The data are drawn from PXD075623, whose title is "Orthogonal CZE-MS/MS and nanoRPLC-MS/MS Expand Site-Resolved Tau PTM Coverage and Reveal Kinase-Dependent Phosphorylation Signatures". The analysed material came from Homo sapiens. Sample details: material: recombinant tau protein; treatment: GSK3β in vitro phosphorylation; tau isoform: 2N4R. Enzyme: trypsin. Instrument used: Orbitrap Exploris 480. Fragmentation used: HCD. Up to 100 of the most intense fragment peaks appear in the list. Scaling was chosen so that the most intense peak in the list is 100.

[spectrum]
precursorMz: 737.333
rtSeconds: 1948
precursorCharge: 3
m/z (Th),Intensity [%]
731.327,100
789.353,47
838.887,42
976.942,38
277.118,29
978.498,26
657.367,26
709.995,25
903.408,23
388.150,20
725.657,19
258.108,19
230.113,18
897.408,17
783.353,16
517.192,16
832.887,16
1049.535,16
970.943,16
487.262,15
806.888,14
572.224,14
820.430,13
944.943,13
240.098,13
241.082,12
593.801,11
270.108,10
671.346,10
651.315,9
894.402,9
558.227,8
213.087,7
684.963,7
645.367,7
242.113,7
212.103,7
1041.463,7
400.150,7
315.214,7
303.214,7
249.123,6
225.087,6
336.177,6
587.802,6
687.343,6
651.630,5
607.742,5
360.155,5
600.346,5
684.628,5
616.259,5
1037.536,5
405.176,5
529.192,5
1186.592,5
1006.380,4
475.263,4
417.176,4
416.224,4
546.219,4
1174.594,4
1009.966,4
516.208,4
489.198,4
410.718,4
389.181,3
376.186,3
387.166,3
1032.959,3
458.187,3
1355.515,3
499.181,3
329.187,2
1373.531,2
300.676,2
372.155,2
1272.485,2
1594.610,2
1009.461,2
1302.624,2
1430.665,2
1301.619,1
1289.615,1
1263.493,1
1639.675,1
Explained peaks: no ion series assigned
Candidate peptides: unidentified
Measured neutral mass: 2208.977 Da